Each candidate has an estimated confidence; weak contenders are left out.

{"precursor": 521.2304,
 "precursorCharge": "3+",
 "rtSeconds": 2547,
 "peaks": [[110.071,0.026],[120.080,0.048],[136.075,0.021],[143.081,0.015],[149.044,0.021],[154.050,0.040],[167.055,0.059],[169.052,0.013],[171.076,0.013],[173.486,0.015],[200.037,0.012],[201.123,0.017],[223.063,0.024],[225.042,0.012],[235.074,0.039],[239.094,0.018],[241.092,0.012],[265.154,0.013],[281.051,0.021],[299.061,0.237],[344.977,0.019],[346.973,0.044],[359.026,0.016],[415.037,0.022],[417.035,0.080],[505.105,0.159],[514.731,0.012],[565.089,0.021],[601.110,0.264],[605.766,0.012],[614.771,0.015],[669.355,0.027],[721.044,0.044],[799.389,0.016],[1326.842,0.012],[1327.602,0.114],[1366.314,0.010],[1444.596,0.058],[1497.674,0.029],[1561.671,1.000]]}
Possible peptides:
1. SM[Oxidation]VEEGNPHHYFV: 0.90
Monoisotopic mass: 1560.6667 Da; Protein match: rRNA-processing protein UTP23 homolog (UTP23, Q9BRU9); Taxon: Homo sapiens; Precursor neutral mass: 1560.669 Da; Stretches of unproven order: S1-M2, E4-N7, P8-Y11
Assigned peaks: 110.071 immonium H | 120.080 immonium F | 136.075 immonium Y | 171.076 b2-CH4SO | 235.074 b2 | 265.154 y2 | 605.766 y10-H2O²⁺ | 614.771 y10²⁺ | 799.389 y6 | 1327.602 y11 | 1444.596 b12 | 1561.671 precursor

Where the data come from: Sample organism: Homo sapiens. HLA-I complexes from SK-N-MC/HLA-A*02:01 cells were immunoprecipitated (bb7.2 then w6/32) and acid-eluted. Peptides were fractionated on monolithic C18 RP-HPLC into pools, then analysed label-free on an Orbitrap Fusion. Sample details: run type: fraction series; strain: SK-N-MC expressing HLA-A*02:01; material: cells; health: Ewing sarcoma; treatment: untreated; extract: HLA class I peptides (bb7.2 immunoprecipitation); fraction: 10. A protease was not used on the sample before the peptides were measured. Spectra from Orbitrap Fusion.